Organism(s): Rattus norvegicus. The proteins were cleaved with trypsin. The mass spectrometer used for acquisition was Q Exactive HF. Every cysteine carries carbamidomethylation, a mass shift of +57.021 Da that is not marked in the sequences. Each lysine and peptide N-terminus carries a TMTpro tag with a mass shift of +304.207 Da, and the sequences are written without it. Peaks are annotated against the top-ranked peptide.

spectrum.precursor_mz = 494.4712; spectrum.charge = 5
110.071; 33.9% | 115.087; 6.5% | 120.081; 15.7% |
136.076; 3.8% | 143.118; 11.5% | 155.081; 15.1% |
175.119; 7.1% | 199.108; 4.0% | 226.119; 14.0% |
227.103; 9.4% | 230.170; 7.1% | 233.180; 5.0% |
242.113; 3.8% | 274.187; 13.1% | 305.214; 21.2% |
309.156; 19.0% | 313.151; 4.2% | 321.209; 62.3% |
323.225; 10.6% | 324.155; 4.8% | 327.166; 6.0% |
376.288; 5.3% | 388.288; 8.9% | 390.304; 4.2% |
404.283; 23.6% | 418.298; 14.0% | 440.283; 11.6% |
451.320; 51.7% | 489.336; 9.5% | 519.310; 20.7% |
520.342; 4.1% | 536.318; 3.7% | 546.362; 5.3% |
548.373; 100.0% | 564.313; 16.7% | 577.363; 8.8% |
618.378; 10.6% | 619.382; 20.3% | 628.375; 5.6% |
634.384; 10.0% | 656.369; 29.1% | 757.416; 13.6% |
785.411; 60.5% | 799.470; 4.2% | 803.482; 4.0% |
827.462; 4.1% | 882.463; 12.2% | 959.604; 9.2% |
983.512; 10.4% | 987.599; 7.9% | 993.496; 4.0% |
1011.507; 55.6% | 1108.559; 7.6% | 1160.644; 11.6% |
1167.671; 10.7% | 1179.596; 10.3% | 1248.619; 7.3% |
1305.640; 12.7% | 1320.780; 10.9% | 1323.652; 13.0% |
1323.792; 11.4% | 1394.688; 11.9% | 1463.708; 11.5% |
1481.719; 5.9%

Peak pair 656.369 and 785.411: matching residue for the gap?
A gap of 129.042 fits glutamate (E), residue mass 129.043.

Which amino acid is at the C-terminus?
Lysine [K].

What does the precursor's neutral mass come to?
Multiplying (m/z − 1.00728) by 5 gives a neutral mass of 2467.320 Da.

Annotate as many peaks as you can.
451.320 y1 +K, 548.373 y2 +P, 404.283 b1 +V, 519.310 b2 +N(+0.98), 656.369 b3 +H, 785.411 b4 +E, 882.463 b5 +P, 1011.507 b6 +E, 1108.559 b7 +P, 1179.596 b8 +A, 1323.652 b10 +SG, 1394.688 b11 +A, 1481.719 b12 +S, 993.496 b6-H2O, 1248.619 b9-H2O, 1305.640 b10-H2O, 1463.708 b12-H2O, 376.288 a1, 628.375 a3, 757.416 a4, 983.512 a6, 155.081 int. PG, 199.108 int. EP-CO, 226.119 int. PGA, 227.103 int. EP, 242.113 int. SPG, 313.151 int. PASG, 324.155 int. PEP, 327.166 int. PGAT, 110.071 imm H, 305.214 whole tag

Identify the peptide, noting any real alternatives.
  VN(+0.98)HEPEPASGASPGATIPK, 99%

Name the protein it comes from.
Myc box-dependent-interacting protein 1 (Bin1, O08839), residues 313 to 331.